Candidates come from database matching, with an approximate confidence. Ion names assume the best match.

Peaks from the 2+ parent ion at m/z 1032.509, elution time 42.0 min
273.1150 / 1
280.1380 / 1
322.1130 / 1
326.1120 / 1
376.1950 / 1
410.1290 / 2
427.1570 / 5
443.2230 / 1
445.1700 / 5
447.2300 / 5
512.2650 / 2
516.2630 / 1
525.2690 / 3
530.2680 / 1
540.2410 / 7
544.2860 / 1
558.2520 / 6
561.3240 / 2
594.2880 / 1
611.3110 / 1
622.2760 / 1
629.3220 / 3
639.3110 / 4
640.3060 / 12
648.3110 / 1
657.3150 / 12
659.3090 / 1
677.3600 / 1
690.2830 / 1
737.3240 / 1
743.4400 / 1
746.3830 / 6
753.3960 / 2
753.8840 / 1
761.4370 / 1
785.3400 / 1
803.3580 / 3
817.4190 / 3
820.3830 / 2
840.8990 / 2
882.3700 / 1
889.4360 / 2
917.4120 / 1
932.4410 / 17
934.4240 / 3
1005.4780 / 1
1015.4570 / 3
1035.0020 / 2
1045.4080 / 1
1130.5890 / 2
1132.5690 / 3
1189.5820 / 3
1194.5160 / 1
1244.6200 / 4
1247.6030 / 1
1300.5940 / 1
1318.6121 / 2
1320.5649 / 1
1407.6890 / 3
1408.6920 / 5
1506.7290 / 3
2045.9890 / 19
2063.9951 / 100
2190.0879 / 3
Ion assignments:
| m/z | ion |
|---|---|
| 326.1120 | b4-H2O |
| 376.1950 | y3 |
| 427.1570 | b5-H2O |
| 445.1700 | b5 |
| 447.2300 | y4 |
| 516.2630 | y10²⁺ |
| 540.2410 | b6-H2O |
| 558.2520 | b6 |
| 629.3220 | a7 |
| 639.3110 | b7-H2O |
| 640.3060 | b7-NH3 |
| 657.3150 | b7 |
| 746.3830 | y7 |
| 753.8840 | y14²⁺ |
| 803.3580 | b8-NH3 |
| 817.4190 | y8 |
| 820.3830 | b8 |
| 917.4120 | b9-NH3 |
| 932.4410 | y9 |
| 934.4240 | b9 |
| 1130.5890 | y11 |
| 1132.5690 | b11 |
| 1244.6200 | y12 |
| 1247.6030 | b12 |
| 1300.5940 | b13-H2O |
| 1318.6121 | b13 |
| 1407.6890 | y13 |
| 1408.6920 | y13 isotope |
| 1506.7290 | y14 |
| 2063.9951 | precursor |
Match: DGNGTIVYNVVDAGEIASNR
Confidence: 99%
Share of listed intensity explained: 76% | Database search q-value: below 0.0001 | Taxon: Flavobacterium johnsoniae | Measured neutral mass: 2063.003 Da | Order taken from the database: D1-T5, G14-I16, S18-R20

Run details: This one is from Flavobacterium johnsoniae. Peptides were generated by digestion with trypsin. Which instrument? timsTOF Pro.